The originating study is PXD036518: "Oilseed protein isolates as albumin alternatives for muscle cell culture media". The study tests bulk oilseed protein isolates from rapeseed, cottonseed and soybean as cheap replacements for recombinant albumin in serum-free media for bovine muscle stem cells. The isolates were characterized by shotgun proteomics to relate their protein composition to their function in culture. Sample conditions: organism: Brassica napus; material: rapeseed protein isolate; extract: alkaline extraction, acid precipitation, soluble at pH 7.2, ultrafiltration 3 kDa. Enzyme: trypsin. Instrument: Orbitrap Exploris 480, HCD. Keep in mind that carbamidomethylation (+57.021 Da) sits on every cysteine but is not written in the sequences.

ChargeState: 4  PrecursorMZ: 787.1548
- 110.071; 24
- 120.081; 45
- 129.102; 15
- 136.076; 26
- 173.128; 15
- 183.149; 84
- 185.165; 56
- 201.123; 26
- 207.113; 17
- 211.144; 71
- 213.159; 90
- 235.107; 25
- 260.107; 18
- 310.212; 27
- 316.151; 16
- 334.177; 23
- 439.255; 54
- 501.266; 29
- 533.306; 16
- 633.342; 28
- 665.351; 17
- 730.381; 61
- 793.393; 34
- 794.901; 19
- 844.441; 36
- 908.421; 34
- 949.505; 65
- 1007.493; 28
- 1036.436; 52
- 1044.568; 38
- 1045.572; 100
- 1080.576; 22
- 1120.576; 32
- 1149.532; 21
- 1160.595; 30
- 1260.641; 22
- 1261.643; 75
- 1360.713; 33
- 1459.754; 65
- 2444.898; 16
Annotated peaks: 793.393 y7 | 908.421 y8 +D | 1007.493 y9 +V | 1120.576 y10 +L | 1459.754 y13 +PEI | 730.381 y13++ | 794.901 y14++ +E | 844.441 y15++ +V | 949.505 y17++ +PI | 633.342 y17+++ | 235.107 b2 +YA | 334.177 b3 +V | 1036.436 b9 | 1149.532 b10 +L | 129.102 y1-H2O | 1261.643 y23-NH3++ | 207.113 a2 | 183.149 internal PI-CO | 185.165 internal VI-CO | 211.144 internal PI | 213.159 internal VI | 310.212 internal LVP | 439.255 internal PIVE | 665.351 internal PIVEPE | 110.071 imm H | 136.076 imm Y
Leading candidate: YAVICQEN(+0.98)GLVPIVEPEILVDGSHDIHK (80%); alternatively YAVICQ(+0.98)ENGLVPIVEPEILVDGSHDIHK (5%); alternatively none of these (15%)
Neutral mass: 3144.590 Da